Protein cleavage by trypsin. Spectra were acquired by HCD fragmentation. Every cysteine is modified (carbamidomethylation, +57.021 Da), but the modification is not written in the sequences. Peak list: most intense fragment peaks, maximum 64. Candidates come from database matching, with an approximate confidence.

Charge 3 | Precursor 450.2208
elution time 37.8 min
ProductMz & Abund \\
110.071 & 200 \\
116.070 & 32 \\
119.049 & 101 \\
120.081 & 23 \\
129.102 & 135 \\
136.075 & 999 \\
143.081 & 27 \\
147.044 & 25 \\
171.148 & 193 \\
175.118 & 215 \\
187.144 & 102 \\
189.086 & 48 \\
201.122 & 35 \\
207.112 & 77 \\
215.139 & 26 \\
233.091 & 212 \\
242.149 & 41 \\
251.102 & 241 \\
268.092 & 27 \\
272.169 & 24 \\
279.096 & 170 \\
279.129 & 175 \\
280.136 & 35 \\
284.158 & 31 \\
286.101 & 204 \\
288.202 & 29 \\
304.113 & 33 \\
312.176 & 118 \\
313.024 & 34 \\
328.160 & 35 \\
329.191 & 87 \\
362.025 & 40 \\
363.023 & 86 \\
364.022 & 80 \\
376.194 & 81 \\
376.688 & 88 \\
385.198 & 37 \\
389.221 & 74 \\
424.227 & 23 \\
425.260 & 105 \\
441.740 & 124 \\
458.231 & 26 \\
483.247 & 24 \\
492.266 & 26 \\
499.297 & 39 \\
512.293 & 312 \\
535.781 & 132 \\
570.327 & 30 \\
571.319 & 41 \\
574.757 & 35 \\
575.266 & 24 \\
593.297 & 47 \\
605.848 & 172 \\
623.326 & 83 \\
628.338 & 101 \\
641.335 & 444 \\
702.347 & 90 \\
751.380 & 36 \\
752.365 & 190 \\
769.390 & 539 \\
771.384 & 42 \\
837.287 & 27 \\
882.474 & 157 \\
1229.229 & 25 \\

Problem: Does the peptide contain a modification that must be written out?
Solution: Yes. On the peptide: deamidation on N2.

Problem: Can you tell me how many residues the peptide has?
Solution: Residue count: 11.

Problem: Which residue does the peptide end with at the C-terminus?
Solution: That is arginine (R).

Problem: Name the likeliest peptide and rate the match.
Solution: YN[+0.9840]STIQESLHR
Estimated confidence: confident, 99%

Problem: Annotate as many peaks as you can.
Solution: {"imm Y": 136.075, "y6": 769.390, "y5": 641.335, "y4": 512.293, "a2": 251.102, "y1": 175.118, "int N[+0.9840]ST-18": 286.101, "imm H": 110.071, "y6-17": 752.365, "b2": 279.096, "y7": 882.474, "y9^2": 535.781, "y7^2": 441.740, "y2": 312.176, "y3": 425.260, "int TI-28": 187.144, "y6-17^2": 376.688, "y5-18": 623.326, "y6-18^2": 376.194, "int ST": 189.086, "y10^2": 593.297, "int IQ": 242.149, "y6^2": 385.198, "y6-18": 751.380, "int SL": 201.122, "int N[+0.9840]ST": 304.113, "y8^2": 492.266, "int TI": 215.139}

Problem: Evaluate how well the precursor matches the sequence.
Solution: With a calculated m/z of 450.2212, the error comes to -1.0 ppm.

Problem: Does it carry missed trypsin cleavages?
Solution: No missed sites.

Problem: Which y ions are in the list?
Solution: y1, y2, y3, y4, y5, y6, y7, y8, y9 and y10.

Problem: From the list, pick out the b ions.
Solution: b2.